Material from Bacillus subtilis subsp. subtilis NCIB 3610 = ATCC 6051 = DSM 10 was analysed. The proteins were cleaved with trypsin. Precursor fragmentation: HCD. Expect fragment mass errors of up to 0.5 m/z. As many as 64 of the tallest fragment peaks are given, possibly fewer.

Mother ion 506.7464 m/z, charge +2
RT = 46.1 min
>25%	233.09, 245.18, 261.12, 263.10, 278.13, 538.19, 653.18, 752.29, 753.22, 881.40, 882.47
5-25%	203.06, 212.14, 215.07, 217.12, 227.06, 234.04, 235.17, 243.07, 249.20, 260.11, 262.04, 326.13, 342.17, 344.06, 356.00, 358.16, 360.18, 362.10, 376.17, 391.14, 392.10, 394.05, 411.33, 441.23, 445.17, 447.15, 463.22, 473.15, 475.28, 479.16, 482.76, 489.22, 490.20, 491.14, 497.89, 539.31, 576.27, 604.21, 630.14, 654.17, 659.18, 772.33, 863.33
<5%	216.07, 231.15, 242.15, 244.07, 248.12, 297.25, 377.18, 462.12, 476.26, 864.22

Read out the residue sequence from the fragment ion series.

Neutral mass 1011.478 Da (precursor m/z 506.7464, 2+).

We read the y series from the C-terminus, starting from water plus a proton (19.018):
y2 278.13: +259.11 = a gap that could be C(+57.02) + V, or K/Q + M
y3 391.14: +113.01 = L/I
y4 538.19: +147.05 = F
y5 653.18: +114.99 = D
y6 752.29: +99.11 = V
y7 881.40: +129.11 = E
Last y -> MH+ (whole peptide): 131.09 = M

b ions read from the N-terminal end; the starting point is a proton (1.007):
b2 261.12: +260.11 = a gap that could be E + M, or F + L/I, or L/I + M(+15.99), or P + Y
b3 360.18: +99.06 = V
b4 475.28: +115.10 = D

From these steps alone: MEVDFL[259.11 Da]. L = Leu or Ile.

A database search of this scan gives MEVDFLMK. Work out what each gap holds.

259.11: MK, 259.135 by calculation
Calculated mass 1011.477 Da; observed 1011.478 Da.

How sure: 0.99
Labelled peaks:
233.09	a2
243.07	b2-H2O
260.11	y2-H2O
261.12	b2
278.13	y2
342.17	b3-H2O
360.18	b3
391.14	y3
392.10	y3 13C
441.23	y7^2+
447.15	a4
475.28	b4
476.26	b4 13C
538.19	y4
539.31	y4 13C
604.21	b5-H2O
653.18	y5
654.17	y5 13C
752.29	y6
753.22	y6 13C
863.33	y7-H2O
864.22	y7-H2O 13C
881.40	y7
882.47	y7 13C